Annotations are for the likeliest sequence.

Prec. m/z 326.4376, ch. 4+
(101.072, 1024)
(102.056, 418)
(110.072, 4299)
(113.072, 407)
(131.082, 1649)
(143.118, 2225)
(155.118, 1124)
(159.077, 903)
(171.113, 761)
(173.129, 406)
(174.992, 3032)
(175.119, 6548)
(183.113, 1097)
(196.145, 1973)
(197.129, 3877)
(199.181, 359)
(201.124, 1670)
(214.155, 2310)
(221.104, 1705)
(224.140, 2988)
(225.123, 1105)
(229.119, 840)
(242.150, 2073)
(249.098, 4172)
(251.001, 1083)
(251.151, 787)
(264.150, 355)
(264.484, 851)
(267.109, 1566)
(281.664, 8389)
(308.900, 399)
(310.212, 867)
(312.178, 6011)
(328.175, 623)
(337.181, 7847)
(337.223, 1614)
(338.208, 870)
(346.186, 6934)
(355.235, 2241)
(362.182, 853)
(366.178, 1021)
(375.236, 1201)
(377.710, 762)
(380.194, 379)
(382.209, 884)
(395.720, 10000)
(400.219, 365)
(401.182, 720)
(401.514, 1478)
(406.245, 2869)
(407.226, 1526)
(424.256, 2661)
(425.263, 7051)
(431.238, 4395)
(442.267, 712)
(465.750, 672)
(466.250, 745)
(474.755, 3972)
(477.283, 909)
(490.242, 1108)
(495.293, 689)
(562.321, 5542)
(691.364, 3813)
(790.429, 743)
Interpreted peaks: {"101.07": "a1", "102.06": "imm(E)", "110.07": "imm(H)", "131.08": "internal-SA-CO", "143.12": "internal-AV-CO", "159.08": "internal-SA", "171.11": "internal-AV", "173.13": "internal-IS-CO", "175.12": "y1", "183.11": "internal-IS-H2O", "201.12": "internal-IS", "214.16": "a2", "224.14": "b2-H2O", "225.12": "b2-NH3", "229.12": "internal-VE", "242.15": "b2", "249.10": "internal-EH-H2O", "251.15": "internal-HL", "264.15": "y6^3", "267.11": "internal-EH", "281.66": "y4^2", "312.18": "y2", "337.18": "y5-H2O^2", "337.22": "b3-H2O", "338.21": "b3-NH3", "346.19": "y5^2", "355.24": "b3", "362.18": "internal-EHL-H2O", "366.18": "internal-VEH", "380.19": "internal-EHL", "395.72": "y6^2", "424.26": "b4-H2O", "425.26": "y3", "431.24": "y7^2", "442.27": "b4", "465.75": "y8-H2O^2", "466.25": "y8-H2O^2 isotope", "474.76": "y8^2", "495.29": "b5-H2O", "562.32": "y4", "691.36": "y5", "790.43": "y6"}
Proposed sequence: QLISAVEHLHR
Confidence in the match: secure
Mods: none
Elemental formula: C57H95N19O16
Monoisotopic mass: 1301.7204 Da
Error: +0.7 ppm

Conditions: Sample from Homo sapiens. The digestion used trypsin. Fragmented using HCD.